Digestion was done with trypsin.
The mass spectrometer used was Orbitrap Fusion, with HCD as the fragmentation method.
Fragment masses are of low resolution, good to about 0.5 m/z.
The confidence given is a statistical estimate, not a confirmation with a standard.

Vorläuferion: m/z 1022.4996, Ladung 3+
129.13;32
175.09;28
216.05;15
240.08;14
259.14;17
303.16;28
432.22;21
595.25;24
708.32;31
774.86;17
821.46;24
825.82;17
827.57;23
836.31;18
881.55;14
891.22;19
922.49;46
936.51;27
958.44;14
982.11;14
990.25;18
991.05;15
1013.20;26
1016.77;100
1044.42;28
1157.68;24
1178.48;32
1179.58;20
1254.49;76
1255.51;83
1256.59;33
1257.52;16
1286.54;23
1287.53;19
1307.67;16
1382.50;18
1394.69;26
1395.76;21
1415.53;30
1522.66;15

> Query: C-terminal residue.
Residue: arginine (R).

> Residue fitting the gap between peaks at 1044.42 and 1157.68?
The step is 113.26; leucine or isoleucine (L/I) has residue mass 113.08 and matches it.

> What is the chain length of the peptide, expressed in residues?
The peptide has 25 residues.

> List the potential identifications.
EEVAMQRAELEEKQSEQQTLLYEQR
Estimated probability: 99%
Could also be: none found

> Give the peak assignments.
175.09 → y1
259.14 → b2
303.16 → y2
432.22 → y3
595.25 → y4
708.32 → y5
821.46 → y6
825.82 → y13^2
827.57 → b14-H2O^2
836.31 → b14^2 or y20^3
881.55 → y14-H2O^2
922.49 → y7
1016.77 → precursor-H2O^3
1044.42 → b9
1157.68 → b10
1178.48 → y9
1286.54 → b11
1287.53 → b11 13C
1307.67 → y10
1382.50 → b23^2
1394.69 → y11
1395.76 → y11 13C
1415.53 → b12
1522.66 → y12

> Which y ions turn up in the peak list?
y1, y2, y3, y4, y5, y6, y7, y9, y10, y11, y12 and y13.